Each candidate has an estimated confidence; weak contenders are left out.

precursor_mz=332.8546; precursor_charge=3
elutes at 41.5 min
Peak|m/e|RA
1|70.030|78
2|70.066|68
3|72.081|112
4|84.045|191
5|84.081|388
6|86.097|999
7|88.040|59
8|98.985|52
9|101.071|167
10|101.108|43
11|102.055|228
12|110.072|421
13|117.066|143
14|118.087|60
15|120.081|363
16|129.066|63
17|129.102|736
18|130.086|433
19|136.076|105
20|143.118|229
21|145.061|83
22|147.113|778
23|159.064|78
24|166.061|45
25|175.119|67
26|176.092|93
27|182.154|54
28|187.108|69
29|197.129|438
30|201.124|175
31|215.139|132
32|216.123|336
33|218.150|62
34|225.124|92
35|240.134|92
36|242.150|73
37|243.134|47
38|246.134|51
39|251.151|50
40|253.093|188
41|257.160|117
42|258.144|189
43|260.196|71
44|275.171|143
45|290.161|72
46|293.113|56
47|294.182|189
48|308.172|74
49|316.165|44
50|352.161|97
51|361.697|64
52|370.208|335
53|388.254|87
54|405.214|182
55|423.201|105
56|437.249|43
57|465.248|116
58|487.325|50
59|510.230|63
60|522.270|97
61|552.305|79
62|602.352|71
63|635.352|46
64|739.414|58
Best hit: SGIHDVLQK, secure, 99%
Molecular formula: C43H73N13O14
Calculated mass: 995.5400 Da
Cleavages seen: 7 of 8
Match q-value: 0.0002
Species: Caenorhabditis elegans
Observed mass: 995.542 Da
Order not fixed by the main ion series: S1-G2
Fragment matches: [(72.081, "V immonium"), (84.045, "Q-NH3 immonium"), (84.081, "K-NH3 immonium"), (86.097, "L/I immonium"), (88.040, "D immonium"), (101.071, "Q immonium"), (101.108, "K immonium"), (110.072, "H immonium"), (117.066, "a2"), (129.102, "y1-H2O"), (130.086, "y1-NH3"), (145.061, "b2"), (147.113, "y1"), (240.134, "b3-H2O"), (257.160, "y2-H2O"), (258.144, "b3"), (275.171, "y2"), (308.172, "GIH internal"), (352.161, "HDV internal"), (361.697, "b7 2+"), (370.208, "y6 2+"), (388.254, "y3"), (423.201, "GIHD internal"), (465.248, "IHDV internal"), (487.325, "y4"), (510.230, "b5"), (602.352, "y5"), (739.414, "y6")]

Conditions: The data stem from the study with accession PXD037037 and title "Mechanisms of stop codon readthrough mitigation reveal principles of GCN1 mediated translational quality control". The study covers Caenorhabditis elegans and Homo sapiens. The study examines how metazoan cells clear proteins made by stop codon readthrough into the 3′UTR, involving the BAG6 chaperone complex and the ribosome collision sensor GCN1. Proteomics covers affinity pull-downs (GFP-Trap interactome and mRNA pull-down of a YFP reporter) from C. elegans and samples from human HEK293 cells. Protease used: trypsin. Setup: Q Exactive HF, HCD.